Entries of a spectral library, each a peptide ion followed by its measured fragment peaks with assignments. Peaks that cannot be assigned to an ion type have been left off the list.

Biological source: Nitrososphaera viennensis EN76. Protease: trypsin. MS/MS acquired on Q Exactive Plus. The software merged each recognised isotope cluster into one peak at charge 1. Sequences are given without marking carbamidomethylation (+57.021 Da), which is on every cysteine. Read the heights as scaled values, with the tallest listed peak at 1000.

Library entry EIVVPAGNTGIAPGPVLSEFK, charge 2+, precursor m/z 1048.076
1. (169.097,19) internal PA
2. (197.129,12) internal VP
3. (215.139,142) a2
4. (225.123,19) b2-18
5. (243.134,440) b2
6. (294.182,39) y2
7. (296.196,42) internal VVP
8. (324.191,161) b3-18
9. (340.160,63) internal PAGN
10. (342.202,659) b3
11. (351.204,20) internal PGPV
12. (413.276,37) a4
13. (441.211,25) internal PAGNT
14. (441.270,58) b4
15. (464.286,17) internal PGPVL
16. (510.252,68) y4
17. (623.339,51) y5
18. (819.447,52) y7
19. (876.479,32) y8
20. (955.519,14) y9-18
21. (973.535,714) y9
22. (1044.576,329) y10
23. (1214.682,122) y12
24. (1315.726,45) y13
25. (1486.783,105) y15
26. (1557.832,12) y16
27. (1636.873,14) y17-18
28. (1637.861,43) y17-17
29. (1654.880,1000) y17
30. (1753.953,34) y18
Probability correct: 0.99

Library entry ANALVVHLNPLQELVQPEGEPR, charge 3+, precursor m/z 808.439
1. (169.061,20) b2-17
2. (183.149,47) internal PL-28
3. (186.087,97) b2
4. (211.145,24) internal PL
5. (215.139,28) internal EL-28
6. (228.134,34) internal LN
7. (243.134,28) internal EL
8. (255.145,30) y2-17
9. (257.124,105) b3
10. (258.108,124) internal QE
11. (272.172,301) y2
12. (325.187,31) internal LNP
13. (339.202,106) internal PLQ
14. (342.213,23) a4
15. (353.182,22) b4-17
16. (365.193,36) internal HLN
17. (370.209,44) b4
18. (371.192,44) internal LQE
19. (413.167,33) internal PEGE
20. (452.252,19) b5-17
21. (458.235,124) y4
22. (464.265,29) internal VHLN
23. (468.245,91) internal PLQE
24. (469.280,37) b5
25. (563.328,45) b11-17^2
26. (581.331,19) internal PLQEL
27. (587.279,42) y5
28. (667.311,23) y6-17
29. (684.331,1000) y6
30. (705.405,38) b7
31. (794.378,115) y7-18
32. (795.366,127) y7-17
33. (812.389,448) y7
34. (818.488,91) b8
35. (904.534,21) a9
36. (911.457,434) y8
37. (915.510,26) b9-17
38. (932.531,515) b9
39. (1024.541,109) y9
40. (1029.584,82) b10
41. (1114.672,51) a11
42. (1142.668,232) b11
43. (1153.586,153) y10
44. (1264.619,44) y11-17
45. (1270.727,169) b12
46. (1281.644,153) y11
47. (1382.746,34) b13-17
48. (1399.769,377) b13
49. (1512.851,84) b14
50. (1611.934,45) b15
Probability correct: 0.99

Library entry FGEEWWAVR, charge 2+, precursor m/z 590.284
1. (84.045,20) imm(E-18)
2. (120.081,1000) imm(F)
3. (143.118,132) internal AV-28
4. (159.092,38) imm(W)
5. (171.113,30) internal AV
6. (175.118,137) y1
7. (177.102,66) a2
8. (187.071,85) internal GE
9. (205.097,245) b2
10. (259.091,39) internal EE
11. (274.186,67) y2
12. (334.140,32) b3
13. (345.223,101) y3
14. (445.171,23) b4-18
15. (531.302,252) y4
16. (717.383,237) y5
17. (846.420,152) y6
18. (975.465,86) y7
19. (1032.483,315) y8
Probability correct: 0.99